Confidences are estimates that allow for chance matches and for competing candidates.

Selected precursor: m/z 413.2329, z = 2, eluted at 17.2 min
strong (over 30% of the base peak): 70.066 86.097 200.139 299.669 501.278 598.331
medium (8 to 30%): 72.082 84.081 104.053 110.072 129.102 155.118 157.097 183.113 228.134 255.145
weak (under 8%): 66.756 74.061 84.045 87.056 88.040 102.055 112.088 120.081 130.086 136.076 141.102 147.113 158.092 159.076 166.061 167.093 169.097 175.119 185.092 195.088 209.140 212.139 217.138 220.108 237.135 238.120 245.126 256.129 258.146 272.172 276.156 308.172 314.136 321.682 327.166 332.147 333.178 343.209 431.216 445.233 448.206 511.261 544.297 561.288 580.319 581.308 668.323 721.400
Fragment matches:
y1 +R	175.119
y2 +P	272.172
y3 +A	343.209
y5 +SA	501.278
y6 +P	598.331
y6²⁺	299.669
b2 +NL	228.134
y1-NH3	158.092
y2-NH3	255.145
y6-H2O	580.319
y6-NH3	581.308
a1	87.056
a2	200.139
int(AP-CO)	141.102
int(PS-CO)	157.097
int(SA)	159.076
int(AP)	169.097
int(PS)	185.092
int(PSA-H2O)	238.120
int(PSA)	256.129
int(PSAA)	327.166
imm. P	70.066
imm. L/I	86.097
imm. R-NH3	112.088
Peptide: NLPSAAPR
Est. probability: 0.99
Next best: nothing close
Modified residues: none
Share of listed intensity explained: 71%
Backbone bonds with an ion: 5 of 7
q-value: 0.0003
Species: Myxococcus xanthus
Precursor neutral mass: 824.451 Da

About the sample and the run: Sampled organism(s): Myxococcus xanthus DK 1622. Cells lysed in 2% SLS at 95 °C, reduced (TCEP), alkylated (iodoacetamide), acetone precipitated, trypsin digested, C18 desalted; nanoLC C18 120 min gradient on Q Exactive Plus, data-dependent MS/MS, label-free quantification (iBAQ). Experimental condition: strain: DK1622 derivative. The proteins underwent trypsin digestion.